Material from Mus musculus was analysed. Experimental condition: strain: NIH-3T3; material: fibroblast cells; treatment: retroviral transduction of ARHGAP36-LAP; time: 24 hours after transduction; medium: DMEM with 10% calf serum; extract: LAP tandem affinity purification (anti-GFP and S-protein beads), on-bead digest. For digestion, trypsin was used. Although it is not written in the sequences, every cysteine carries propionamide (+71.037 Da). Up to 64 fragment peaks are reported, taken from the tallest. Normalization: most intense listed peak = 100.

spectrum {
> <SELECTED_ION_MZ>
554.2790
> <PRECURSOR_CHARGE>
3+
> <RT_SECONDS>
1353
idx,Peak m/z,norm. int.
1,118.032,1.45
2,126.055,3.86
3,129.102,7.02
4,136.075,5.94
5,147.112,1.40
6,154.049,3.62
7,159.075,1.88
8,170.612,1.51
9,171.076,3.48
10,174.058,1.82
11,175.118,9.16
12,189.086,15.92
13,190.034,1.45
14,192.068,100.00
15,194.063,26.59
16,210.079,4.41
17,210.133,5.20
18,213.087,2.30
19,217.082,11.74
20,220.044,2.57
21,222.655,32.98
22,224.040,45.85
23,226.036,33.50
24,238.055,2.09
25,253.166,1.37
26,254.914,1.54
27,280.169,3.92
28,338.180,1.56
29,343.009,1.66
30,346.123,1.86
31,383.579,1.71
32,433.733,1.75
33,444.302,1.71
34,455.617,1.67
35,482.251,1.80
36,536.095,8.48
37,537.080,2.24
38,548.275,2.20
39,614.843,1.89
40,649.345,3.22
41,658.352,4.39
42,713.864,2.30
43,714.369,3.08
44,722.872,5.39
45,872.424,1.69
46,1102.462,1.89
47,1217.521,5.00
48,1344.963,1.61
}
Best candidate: SEESSSRLPEDIRR
P(correct): 90%
Mods: none
Molecular formula: C66H113N23O27
Mass error: -1.5 ppm
Bonds covered: 6 of 13
Protein: Cytoskeleton-associated protein 4 (Ckap4, Q8BMK4)
Neutral mass: 1659.815 Da
Order not shown by the fragments: S1-E2, S5-E10, I12-R13
Ion assignments: 175.118 -> y1; 189.086 -> a2; 217.082 -> b2; 222.655 -> y3²⁺; 280.169 -> y4²⁺; 346.123 -> b3; 444.302 -> y3; 482.251 -> y12³⁺; 548.275 -> parent-H2O³⁺; 614.843 -> y10²⁺; 649.345 -> y11-H2O²⁺; 658.352 -> y11²⁺; 713.864 -> y12-H2O²⁺; 714.369 -> y12-NH3²⁺; 722.872 -> y12²⁺; 1217.521 -> b11